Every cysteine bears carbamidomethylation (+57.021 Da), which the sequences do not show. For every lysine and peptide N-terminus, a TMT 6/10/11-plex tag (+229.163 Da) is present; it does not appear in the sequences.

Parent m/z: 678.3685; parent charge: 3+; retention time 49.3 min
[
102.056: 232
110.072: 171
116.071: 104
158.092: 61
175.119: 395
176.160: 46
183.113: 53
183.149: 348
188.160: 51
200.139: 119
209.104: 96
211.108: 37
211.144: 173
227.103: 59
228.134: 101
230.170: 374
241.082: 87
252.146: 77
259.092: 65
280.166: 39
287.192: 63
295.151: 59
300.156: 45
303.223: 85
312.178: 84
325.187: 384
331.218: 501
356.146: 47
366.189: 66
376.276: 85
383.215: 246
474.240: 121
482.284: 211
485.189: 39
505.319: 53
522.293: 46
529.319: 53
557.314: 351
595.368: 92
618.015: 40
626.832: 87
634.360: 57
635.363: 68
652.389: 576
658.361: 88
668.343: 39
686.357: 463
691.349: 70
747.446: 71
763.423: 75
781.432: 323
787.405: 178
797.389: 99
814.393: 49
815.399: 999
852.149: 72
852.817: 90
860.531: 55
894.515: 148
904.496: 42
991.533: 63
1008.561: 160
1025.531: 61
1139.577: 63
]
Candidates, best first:
1) TPEEEPLNLEGLVAHR - 99%
Modified residues: only the fixed ones
Monoisotopic mass: 2032.0792 Da
Precursor mass error: +2.2 ppm
Intensity explained: 85%
Bonds covered: 13 of 15
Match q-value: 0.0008
From protein: Tensin-1 (Tns1, E9Q0S6)
Location: 1015-1030
Ion assignments: Imm-E at 102.056, Imm-H at 110.072, y1-NH3 at 158.092, y1 at 175.119, PL-CO internal at 183.149, LN-CO internal at 200.139, AH internal at 209.104, PL internal at 211.144, PE internal at 227.103, LN internal at 228.134, cleaved tag at 230.170, EE-H2O internal at 241.082, EE internal at 259.092, y2-NH3 at 295.151, LEG internal at 300.156, a1 at 303.223, y2 at 312.178, PLN internal at 325.187, b1 at 331.218, PEE internal at 356.146, y3-NH3 at 366.189, y3 at 383.215, y4 at 482.284, PEEE internal at 485.189, a3 at 529.319, b3 at 557.314, y5 at 595.368, y6-NH3 at 635.363, y6 at 652.389, a4 at 658.361, b4-H2O at 668.343, b4 at 686.357, y7-H2O at 763.423, y7 at 781.432, a5 at 787.405, b5-H2O at 797.389, b5 at 815.399, y8 at 894.515, y9-NH3 at 991.533, y9 at 1008.561, b7 at 1025.531, b8 at 1139.577

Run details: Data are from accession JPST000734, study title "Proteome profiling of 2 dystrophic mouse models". This one is from Mus musculus. Experimental condition: strain: C57BL/6 background; material: tibialis anterior muscle; health: mixed: healthy and Duchenne muscular dystrophy models; time: 16 weeks of age; multiplexed genotypes: wild type, mdx, mdx52 (3 mice each); fraction: IEF fraction 50. The proteins had been digested by trypsin. Acquisition: HCD on Q Exactive.